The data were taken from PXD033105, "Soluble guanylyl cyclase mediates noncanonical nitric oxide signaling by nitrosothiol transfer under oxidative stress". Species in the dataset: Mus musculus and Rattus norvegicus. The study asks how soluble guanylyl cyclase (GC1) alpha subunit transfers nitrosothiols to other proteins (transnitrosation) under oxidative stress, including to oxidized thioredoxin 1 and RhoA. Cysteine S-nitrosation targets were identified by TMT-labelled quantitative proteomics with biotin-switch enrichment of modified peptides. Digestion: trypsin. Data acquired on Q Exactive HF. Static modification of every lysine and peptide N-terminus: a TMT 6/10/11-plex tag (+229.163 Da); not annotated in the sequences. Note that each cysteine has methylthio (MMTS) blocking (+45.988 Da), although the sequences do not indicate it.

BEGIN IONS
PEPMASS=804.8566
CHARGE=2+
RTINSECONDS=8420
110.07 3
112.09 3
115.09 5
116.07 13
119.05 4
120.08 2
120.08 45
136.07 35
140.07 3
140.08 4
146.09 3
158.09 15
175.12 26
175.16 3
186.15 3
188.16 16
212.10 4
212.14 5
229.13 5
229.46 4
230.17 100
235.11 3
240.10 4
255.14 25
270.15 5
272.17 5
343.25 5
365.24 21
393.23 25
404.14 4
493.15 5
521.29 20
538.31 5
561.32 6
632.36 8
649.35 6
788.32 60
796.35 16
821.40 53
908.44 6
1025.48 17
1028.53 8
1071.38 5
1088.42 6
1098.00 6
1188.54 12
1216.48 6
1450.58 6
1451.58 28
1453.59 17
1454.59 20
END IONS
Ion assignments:
  175.12 y1
  272.17 y2
  788.32 y6
  1088.42 y9
  1216.48 y10
  393.23 b1
  521.29 b2
  649.35 b3
  821.40 b5
  1025.48 b7
  1188.54 b8
  158.09 y1-NH3
  255.14 y2-NH3
  404.14 y3-NH3
  365.24 a1
  796.35 p-NH3++
  112.09 Imm-R-NH3
  120.08 Imm-F
  136.07 Imm-Y
  230.17 tag ion
Candidates:
- YQQGDFGYCPR (prob. 99%)
PTMs: only the fixed ones
Chemical formula: C68[13C]4H102N17[15N]O20S2
Theoretical neutral mass: 1607.7064 Da
Matched intensity: 70%
Backbone bonds with an ion: 8 of 10
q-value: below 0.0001
Measured neutral mass: 1607.699 Da
Residues whose order the peaks leave open: G4-D5, F6-G7